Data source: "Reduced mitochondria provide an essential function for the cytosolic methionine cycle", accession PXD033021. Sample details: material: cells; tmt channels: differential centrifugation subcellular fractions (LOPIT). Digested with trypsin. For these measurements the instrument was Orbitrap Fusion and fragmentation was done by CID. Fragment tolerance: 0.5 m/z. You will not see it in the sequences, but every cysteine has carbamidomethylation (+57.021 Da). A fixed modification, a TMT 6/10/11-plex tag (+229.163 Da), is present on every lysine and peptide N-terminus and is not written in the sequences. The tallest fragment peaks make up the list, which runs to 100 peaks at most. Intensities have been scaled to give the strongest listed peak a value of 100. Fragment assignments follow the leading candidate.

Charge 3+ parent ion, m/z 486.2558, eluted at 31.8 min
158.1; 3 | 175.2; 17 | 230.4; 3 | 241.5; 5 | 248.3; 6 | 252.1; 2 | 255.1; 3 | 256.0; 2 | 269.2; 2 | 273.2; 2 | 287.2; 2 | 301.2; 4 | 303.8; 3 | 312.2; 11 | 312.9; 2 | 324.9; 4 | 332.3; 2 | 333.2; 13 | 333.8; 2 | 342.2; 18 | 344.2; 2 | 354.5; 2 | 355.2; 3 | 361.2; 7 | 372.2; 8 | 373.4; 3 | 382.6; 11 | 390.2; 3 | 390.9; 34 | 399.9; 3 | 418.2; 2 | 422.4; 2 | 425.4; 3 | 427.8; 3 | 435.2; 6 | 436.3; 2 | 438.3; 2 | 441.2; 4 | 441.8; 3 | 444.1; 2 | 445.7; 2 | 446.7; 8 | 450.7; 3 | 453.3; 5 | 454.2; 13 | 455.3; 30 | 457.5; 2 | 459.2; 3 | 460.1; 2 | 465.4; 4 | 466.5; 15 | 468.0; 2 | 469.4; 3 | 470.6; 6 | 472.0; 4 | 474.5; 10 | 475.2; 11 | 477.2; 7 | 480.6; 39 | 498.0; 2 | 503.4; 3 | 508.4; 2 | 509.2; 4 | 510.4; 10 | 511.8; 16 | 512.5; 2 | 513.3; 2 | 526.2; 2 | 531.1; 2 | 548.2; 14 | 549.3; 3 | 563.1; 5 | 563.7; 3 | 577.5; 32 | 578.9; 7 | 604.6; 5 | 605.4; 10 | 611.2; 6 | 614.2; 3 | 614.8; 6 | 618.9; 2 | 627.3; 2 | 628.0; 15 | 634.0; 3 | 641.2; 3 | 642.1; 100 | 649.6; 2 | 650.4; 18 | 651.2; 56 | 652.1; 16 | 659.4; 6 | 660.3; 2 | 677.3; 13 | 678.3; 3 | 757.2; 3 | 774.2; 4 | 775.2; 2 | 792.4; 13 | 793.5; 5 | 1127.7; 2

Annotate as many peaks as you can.
175.2 -> y1; 435.2 -> y3; 548.2 -> y4; 677.3 -> y5; 792.4 -> y6; 475.2 -> y7(2+); 301.2 -> b1; 372.2 -> b2; 509.2 -> b3; 333.2 -> b4(2+); 390.9 -> b5(2+); 455.3 -> b6(2+); 511.8 -> b7(2+); 577.5 -> b8(2+); 642.1 -> b9(2+); 158.1 -> y1-NH3; 480.6 -> precursor-H2O(3+); 436.3 -> y3 M+1; 549.3 -> y4 M+1; 678.3 -> y5 M+1; 793.5 -> y6 M+1

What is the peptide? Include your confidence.
AAHRDEIMER
Confidence: high, 99%
Lower-ranked matches: none

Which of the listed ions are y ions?
y1, y3, y4, y5, y6 and y7.

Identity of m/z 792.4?
The peak at m/z 792.4 belongs to y6, i.e. the last 6 residues (DEIMER), charge 1+.

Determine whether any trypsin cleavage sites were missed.
Uncut after R4; total 1.